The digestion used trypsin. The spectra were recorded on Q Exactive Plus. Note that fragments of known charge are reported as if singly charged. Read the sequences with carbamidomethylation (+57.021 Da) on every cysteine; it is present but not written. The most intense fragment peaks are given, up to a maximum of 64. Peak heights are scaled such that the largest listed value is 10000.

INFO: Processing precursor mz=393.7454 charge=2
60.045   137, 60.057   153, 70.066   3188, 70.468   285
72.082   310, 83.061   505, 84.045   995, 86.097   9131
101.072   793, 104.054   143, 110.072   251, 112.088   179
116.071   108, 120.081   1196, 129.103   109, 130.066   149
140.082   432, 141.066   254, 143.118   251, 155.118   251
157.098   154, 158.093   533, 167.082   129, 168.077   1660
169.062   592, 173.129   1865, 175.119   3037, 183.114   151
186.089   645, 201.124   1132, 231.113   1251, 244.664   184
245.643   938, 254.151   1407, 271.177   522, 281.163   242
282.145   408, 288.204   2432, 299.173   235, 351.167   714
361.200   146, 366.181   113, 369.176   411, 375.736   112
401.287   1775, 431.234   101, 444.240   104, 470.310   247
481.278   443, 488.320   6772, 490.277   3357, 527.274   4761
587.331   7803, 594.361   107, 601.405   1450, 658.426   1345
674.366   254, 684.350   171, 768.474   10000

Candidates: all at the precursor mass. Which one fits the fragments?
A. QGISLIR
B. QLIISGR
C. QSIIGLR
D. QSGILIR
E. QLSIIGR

Final answer: A, QGISLIR. b and y ions that find a matching peak: 9 for A, 2 for B, 3 for C, 4 for D and 2 for E.

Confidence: confident, 99%
Ion assignments:
175.12 y1 +R
288.20 y2 +I
401.29 y3 +L
488.32 y4 +S
244.66 y4²⁺
601.41 y5 +I
658.43 y6 +G
186.09 b2 +QG
299.17 b3 +I
470.31 y4-H2O
168.08 b2-H2O
169.06 b2-NH3
281.16 b3-H2O
282.15 b3-NH3
369.18 b4-NH3
481.28 b5-H2O
594.36 b6-H2O
101.07 a1
158.09 a2
271.18 a3
173.13 int. IS-CO
183.11 int. IS-H2O
201.12 int. IS
60.05 imm S
84.05 imm Q-NH3
86.10 imm L/I
112.09 imm R-NH3